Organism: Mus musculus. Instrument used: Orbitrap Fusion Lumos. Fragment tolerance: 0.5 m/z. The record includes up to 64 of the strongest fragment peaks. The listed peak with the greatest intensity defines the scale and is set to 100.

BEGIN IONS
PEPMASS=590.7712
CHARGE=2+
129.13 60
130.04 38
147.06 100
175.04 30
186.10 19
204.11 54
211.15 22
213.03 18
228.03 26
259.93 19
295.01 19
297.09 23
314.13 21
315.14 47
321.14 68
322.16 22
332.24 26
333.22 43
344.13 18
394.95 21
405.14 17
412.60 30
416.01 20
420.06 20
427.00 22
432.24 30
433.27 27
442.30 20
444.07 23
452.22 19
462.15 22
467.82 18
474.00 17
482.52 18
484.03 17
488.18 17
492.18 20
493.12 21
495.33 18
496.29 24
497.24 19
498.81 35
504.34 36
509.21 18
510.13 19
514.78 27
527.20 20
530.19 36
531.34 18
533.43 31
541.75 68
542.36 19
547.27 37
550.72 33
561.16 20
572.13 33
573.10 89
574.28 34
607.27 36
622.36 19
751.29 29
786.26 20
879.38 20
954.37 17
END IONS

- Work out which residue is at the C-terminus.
  Lysine [K].

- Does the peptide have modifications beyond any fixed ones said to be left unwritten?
  Yes. The peptide carries the following: phosphorylation on S3.

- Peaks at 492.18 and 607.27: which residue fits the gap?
  Between the peaks lies a gap of 115.09, matching aspartate (D), for which the residue mass is 115.03.

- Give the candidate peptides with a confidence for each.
  ARS[Phospho]PDIEQGK
ID confidence: secure

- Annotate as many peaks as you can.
  147.06 -> y1 | 204.11 -> y2 | 332.24 -> y3 | 574.28 -> y5 | 786.26 -> y7 | 228.03 -> b2 | 492.18 -> b4 | 607.27 -> b5 | 129.13 -> y1-H2O | 186.10 -> y2-H2O | 314.13 -> y3-H2O | 211.15 -> b2-NH3 | 297.09 -> b3-H3PO4 | 509.21 -> b5-H3PO4 | 622.36 -> b6-H3PO4 | 751.29 -> b7-H3PO4 | 879.38 -> b8-H3PO4 | 541.75 -> precursor-H3PO4^2

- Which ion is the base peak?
  The identity of the m/z 147.06 peak is y1: the last residue (K), charge 1+.

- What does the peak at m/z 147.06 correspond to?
  Ion y1 is the peak at m/z 147.06: the last residue (K), charge 1+.

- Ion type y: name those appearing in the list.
  y1, y2, y3, y5 and y7.

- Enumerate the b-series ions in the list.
  b2, b4 and b5.